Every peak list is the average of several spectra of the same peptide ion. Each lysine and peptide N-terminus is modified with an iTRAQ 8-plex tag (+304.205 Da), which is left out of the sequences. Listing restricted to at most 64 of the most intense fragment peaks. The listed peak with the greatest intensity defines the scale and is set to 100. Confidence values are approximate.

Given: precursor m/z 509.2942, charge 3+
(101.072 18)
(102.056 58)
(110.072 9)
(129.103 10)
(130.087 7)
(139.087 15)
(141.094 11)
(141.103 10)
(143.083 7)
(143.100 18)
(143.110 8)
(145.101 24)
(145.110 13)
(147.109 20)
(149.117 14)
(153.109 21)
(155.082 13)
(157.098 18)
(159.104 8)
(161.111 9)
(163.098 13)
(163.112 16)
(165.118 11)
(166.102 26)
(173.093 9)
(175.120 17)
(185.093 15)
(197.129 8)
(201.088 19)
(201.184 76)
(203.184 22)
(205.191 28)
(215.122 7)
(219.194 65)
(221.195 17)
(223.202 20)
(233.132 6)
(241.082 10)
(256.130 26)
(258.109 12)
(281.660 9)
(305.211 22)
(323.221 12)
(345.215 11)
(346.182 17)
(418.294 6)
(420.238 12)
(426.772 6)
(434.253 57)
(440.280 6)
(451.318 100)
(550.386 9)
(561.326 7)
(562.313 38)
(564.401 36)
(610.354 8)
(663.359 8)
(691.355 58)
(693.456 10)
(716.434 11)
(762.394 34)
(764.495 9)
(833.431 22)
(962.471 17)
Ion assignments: 451.318 is y1 | 691.355 is b3 | 102.056 is immonium E | 434.253 is b1 | 562.313 is b2 | 564.401 is y2 | 762.394 is b4 | 305.211 is intact tag | 833.431 is b5 | 101.072 is immonium Q | 962.471 is b6 | 663.359 is a3
Proposed peptide: EQEAAELK [firm]
Mods: only the fixed ones
Chemical formula: C52[13C]14H112N16[15N]2O22
Calculated mass: 1524.8609 Da

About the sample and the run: Species sampled: Escherichia coli. Fragmentation by HCD.